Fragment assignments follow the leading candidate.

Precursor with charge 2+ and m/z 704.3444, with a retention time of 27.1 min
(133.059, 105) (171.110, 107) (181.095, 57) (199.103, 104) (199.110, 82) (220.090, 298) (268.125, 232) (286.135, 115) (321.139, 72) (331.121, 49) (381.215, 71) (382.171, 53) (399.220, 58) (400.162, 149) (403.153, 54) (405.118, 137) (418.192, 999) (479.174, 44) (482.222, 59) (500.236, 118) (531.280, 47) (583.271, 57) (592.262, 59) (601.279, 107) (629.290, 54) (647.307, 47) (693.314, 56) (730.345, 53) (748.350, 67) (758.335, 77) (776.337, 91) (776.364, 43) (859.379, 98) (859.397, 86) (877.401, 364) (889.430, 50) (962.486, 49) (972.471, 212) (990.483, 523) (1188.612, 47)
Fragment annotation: 133.059 -> y1; 220.090 -> y2; 321.139 -> y3; 418.192 -> y4; 531.280 -> y5; 199.110 -> b2; 286.135 -> b3; 399.220 -> b4; 601.279 -> b6; 748.350 -> b7; 877.401 -> b8; 990.483 -> b9; 1188.612 -> b11; 181.095 -> b2-18; 268.125 -> b3-18; 381.215 -> b4-18; 583.271 -> b6-18; 730.345 -> b7-18; 859.379 -> b8-18; 972.471 -> b9-18; 171.110 -> a2; 962.486 -> a9; 479.174 -> int(SDFE); 500.236 -> int(PSISD); 647.307 -> int(PSISDF)
Call: TPSISDFEIPTSN
P(correct): 99%
Mods: none; Formula: C61H94N14O24; Theoretical neutral mass: 1406.6565 Da; Error: +12.6 ppm; Share of listed intensity explained: 78%; Backbone bonds with an ion: 10 of 12; Source protein: T-lymphocyte activation antigen CD80 (CD80, P33681); Residues: 144-156; Protein's organism: Homo sapiens

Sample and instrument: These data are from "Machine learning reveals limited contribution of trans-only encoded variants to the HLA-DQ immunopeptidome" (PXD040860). The sample analysed here came from Homo sapiens. HLA-DQ-bound peptides were purified with an HLA-DQ-specific antibody from 16 HLA-homozygous B lymphoblastoid cell lines covering 14 frequent HLA-DQ molecules. The data were used to train and evaluate a peptide presentation predictor and to test whether trans-only HLA-DQ alpha/beta variants contribute to the HLA-DQ immunopeptidome. Each cell line's eluate was fractionated by reversed-phase HPLC, and each fraction was run separately. Sample conditions: run type: fraction series; strain: IHW09061; material: HLA-homozygous B lymphoblastoid cells; medium: RPMI with 15% fetal bovine serum and sodium pyruvate; extract: HLA-DQ-bound peptides (SPVL3 antibody affinity eluate); fraction: RP-HPLC fraction 22. No digest: the peptides were measured without adding a protease. Tandem mass spectra were obtained on TripleTOF 5600.